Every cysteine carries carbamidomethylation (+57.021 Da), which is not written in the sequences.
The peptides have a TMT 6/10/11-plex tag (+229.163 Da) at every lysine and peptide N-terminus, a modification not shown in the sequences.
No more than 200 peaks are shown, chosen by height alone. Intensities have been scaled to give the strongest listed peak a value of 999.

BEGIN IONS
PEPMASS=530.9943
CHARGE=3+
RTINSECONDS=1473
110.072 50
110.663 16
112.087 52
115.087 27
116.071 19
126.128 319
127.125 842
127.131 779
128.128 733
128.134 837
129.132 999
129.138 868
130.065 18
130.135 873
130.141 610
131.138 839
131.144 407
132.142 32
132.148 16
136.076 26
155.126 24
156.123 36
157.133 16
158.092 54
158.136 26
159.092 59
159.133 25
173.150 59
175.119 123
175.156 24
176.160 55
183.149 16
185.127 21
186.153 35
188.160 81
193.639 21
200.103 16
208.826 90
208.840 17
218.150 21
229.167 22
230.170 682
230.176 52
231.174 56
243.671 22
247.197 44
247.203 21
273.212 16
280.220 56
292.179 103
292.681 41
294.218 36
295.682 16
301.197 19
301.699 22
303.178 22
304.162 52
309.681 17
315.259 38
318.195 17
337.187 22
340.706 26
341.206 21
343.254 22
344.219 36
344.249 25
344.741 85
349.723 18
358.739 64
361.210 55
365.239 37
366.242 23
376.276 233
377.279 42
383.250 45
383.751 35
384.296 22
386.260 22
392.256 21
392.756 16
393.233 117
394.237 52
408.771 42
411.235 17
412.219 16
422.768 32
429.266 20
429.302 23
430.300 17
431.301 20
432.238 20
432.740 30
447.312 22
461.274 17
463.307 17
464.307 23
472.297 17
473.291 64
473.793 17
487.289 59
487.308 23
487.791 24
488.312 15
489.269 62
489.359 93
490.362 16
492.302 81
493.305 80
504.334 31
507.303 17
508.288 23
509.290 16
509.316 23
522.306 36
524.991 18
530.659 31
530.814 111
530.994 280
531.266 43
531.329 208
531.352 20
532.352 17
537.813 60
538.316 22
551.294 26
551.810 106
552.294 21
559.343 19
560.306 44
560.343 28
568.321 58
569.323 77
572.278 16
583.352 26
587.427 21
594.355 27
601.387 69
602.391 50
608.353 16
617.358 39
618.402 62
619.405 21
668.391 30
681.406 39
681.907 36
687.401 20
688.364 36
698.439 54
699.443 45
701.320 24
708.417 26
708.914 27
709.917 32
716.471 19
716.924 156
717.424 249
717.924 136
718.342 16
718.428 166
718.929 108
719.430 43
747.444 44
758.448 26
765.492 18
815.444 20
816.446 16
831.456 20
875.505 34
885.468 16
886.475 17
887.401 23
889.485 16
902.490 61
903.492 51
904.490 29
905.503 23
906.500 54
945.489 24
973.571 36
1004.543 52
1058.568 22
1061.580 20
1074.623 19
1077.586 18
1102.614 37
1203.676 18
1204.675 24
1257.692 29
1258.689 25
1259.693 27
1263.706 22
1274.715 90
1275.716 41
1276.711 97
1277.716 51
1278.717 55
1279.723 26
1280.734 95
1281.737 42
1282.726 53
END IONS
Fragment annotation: y(1) (376.28), y(2) (489.36), y(3) (618.40), y(4) (747.44), y(5) (875.51), y(6) (1004.54), b(1) (587.43), b(1)^2 (294.22), b(2) (716.47), b(2)^2 (358.74), b(3)^2 (422.77), b(4) (973.57), b(4)^2 (487.29), b(5) (1102.61), b(5)^2 (551.81), b(6)^2 (608.35), a(5) (1074.62), precursor-H2O^3 (524.99), precursor^3 (530.99), intact tag (230.17), tag reporter (126.13), tag reporter (127.13), tag reporter (127.13), tag reporter (128.13), tag reporter (128.13), tag reporter (129.13), tag reporter (129.14), tag reporter (130.14), tag reporter (130.14), tag reporter (131.14), tag reporter (131.14), tag reporter iso1 (132.14), tag reporter iso1 (132.15), intact tag iso1 (231.17), y(1) iso1 (377.28), b(4)^2 iso1 (487.79), y(2) iso1 (490.36), precursor^3 iso1 (531.33), y(3) iso1 (619.41)
Rank 1: KEQEELK [99%]
Theoretical neutral mass: 1589.9597 Da
Explained intensity: 62%
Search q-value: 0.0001
Source protein: U2 snRNP-associated SURP motif-containing protein (U2SURP, O15042)
Residues: 99-105
Observed mass: 1589.961 Da

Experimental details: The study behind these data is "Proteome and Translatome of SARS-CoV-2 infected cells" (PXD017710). The sample under study is from Homo sapiens. Conditions of this sample: run type: fraction series; material: cells; fraction: 3. The digestion used trypsin. The instrument in this experiment was Q Exactive HF; ions were fragmented by HCD.